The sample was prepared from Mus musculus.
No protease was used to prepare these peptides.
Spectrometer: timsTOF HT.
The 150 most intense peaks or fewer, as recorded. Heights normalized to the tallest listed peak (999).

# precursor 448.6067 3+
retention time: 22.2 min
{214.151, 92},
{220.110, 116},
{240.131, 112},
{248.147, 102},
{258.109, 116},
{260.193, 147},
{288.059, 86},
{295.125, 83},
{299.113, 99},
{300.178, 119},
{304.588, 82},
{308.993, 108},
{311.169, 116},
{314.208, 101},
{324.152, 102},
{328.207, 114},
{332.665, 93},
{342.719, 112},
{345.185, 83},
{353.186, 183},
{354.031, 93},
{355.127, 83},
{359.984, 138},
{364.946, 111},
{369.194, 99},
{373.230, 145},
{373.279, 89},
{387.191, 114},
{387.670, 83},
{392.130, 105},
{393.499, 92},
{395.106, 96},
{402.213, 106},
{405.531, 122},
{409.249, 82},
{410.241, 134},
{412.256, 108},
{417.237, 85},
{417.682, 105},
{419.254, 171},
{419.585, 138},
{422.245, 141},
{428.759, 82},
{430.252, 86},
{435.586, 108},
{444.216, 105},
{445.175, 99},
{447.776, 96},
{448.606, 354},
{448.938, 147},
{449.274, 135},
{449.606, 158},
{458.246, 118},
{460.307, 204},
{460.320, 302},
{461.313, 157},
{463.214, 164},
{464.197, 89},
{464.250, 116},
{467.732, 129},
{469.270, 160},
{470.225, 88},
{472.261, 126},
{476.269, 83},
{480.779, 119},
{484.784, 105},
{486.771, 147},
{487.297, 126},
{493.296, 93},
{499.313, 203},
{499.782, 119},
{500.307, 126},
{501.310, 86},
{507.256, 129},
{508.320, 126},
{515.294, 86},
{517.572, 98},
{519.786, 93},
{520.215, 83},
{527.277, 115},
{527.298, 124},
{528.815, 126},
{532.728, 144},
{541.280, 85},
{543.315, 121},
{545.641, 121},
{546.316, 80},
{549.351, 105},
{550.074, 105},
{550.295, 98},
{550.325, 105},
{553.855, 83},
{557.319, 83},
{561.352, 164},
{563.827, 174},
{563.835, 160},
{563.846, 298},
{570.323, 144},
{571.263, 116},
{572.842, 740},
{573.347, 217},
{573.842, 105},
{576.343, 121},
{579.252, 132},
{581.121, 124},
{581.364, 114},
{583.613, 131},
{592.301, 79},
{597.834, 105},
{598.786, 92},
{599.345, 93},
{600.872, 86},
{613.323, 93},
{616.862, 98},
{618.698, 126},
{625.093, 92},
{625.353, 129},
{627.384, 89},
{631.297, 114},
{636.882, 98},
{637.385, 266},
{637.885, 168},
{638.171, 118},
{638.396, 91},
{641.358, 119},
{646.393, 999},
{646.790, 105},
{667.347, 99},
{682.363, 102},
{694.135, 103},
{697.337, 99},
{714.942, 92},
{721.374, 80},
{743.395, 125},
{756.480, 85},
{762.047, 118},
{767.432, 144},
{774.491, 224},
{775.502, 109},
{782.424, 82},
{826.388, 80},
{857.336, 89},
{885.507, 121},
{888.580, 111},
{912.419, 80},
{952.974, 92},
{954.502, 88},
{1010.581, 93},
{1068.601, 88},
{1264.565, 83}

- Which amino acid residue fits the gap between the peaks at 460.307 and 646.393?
  The difference is 186.086, which corresponds to tryptophan (W), residue mass 186.079.

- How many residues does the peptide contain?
  11 amino acid residues.

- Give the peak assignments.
  * 260.193 = y(2)
* 373.279 = y(3)
* 460.307 = y(4)
* 646.393 = y(5)
* 774.491 = y(6)
* 508.320 = y(8)++
* 572.842 = y(9)++
* 636.882 = y(10)++
* 570.323 = b(5)
* 599.345 = b(10)++
* 756.480 = y(6)-H2O
* 499.313 = y(8)-H2O++
* 563.835 = y(9)-H2O++
* 311.169 = b(3)-H2O
* 954.502 = b(8)-NH3
* 448.606 = prec+++
* 314.208 = internal SLL
* 402.213 = internal KWS
* 515.294 = internal IKWS
* 448.938 = prec+++ M+1
* 449.274 = prec+++ M+2
* 449.606 = prec+++ M+3
* 573.347 = y(9)++ M+1

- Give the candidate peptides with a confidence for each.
  AKEQIKWSLLK - confident, 99%

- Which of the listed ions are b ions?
  b5 and b10.

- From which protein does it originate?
  Coatomer subunit zeta-2 (Copz2, Q9JHH9), residues 195 to 205.

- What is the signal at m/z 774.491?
  What appears at m/z 774.491 is y(6), namely the last 6 residues (KWSLLK), charge 1+.

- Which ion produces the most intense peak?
  For m/z 646.393, the assignment is y(5): the last 5 residues (WSLLK), charge 1+.